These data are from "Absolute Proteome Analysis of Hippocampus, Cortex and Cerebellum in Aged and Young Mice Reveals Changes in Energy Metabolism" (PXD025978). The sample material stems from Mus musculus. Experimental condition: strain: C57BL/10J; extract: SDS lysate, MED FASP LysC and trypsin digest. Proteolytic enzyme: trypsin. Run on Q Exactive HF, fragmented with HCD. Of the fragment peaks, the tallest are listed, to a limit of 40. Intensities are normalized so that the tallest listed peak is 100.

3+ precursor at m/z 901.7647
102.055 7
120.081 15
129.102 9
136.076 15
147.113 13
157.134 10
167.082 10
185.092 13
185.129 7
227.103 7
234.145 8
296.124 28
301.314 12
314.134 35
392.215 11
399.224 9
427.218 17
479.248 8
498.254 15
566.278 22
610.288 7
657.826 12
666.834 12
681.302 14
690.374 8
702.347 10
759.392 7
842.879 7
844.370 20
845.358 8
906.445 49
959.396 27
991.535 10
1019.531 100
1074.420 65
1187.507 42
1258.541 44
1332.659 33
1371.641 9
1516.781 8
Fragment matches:
m/z 102.055: Imm-E
m/z 129.102: y1-H2O
m/z 136.076: Imm-Y
m/z 147.113: y1
m/z 157.134: internal-IA-CO
m/z 167.082: internal-PS-H2O
m/z 185.092: internal-PS
m/z 185.129: internal-IA
m/z 234.145: y2
m/z 296.124: internal-PSE-H2O
m/z 314.134: internal-PSE
m/z 392.215: y4
m/z 427.218: internal-SEIP
m/z 479.248: y5
m/z 498.254: internal-PSEIA
m/z 566.278: y6
m/z 657.826: b11-H2O++
m/z 666.834: b11++
m/z 681.302: y7
m/z 690.374: b5
m/z 759.392: b6-H2O
m/z 842.879: y16++
m/z 844.370: y8
m/z 906.445: b7
m/z 959.396: y9
m/z 991.535: a8
m/z 1019.531: b8
m/z 1074.420: y10
m/z 1187.507: y11
m/z 1258.541: y12
m/z 1332.659: b11
m/z 1371.641: y13
m/z 1516.781: b13
Assignment: YARLWSEIPSEIAIDDYDSSGTSK
Confidence in the match: secure
Elemental formula: C119H179N29O43
Theoretical neutral mass: 2702.2712 Da
Bond coverage: 15 of 23
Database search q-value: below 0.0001
Source protein: Inositol 1,4,5-trisphosphate-gated calcium channel ITPR1 (Itpr1, P11881)
Position in protein: 803-826
Precursor neutral mass: 2702.272 Da
Residues whose order the peaks leave open: Y1-W5, S6-E7, P9-E11, G21-T22